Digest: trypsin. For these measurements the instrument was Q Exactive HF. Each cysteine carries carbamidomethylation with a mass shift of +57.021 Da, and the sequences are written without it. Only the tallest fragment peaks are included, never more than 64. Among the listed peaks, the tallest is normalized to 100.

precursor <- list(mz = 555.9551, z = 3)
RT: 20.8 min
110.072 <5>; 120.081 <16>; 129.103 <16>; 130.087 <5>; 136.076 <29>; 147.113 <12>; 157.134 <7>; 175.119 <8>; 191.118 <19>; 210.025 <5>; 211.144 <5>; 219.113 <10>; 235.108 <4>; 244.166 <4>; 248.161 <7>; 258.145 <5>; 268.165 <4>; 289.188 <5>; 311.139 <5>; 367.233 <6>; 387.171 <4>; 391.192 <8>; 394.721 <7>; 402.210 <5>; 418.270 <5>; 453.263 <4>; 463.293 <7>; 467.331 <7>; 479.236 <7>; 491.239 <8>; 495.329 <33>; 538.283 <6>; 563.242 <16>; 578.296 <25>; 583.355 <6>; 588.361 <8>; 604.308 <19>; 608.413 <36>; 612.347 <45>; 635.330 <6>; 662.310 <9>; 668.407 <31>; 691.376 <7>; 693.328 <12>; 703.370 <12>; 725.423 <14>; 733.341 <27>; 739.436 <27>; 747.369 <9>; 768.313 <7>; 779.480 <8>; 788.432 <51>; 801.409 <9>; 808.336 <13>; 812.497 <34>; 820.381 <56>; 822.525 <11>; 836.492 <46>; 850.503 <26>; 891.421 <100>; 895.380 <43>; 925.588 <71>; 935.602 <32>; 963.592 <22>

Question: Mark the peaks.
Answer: 147.11 y1, 248.16 y2, 418.27 y4, 578.30 y5, 693.33 y6, 895.38 y8, 495.33 b5, 608.41 b6, 129.10 y1-H2O, 130.09 y1-NH3, 467.33 a5, 136.08 imm Y

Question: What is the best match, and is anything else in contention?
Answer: KGPLVIYSDDCGITK
Estimated confidence: almost certain
Other possibilities: -
Probably co-isolated: ALLERPGLLK [z=2] - 583.36 b5, 812.50 y7, 925.59 y8, 963.59 b9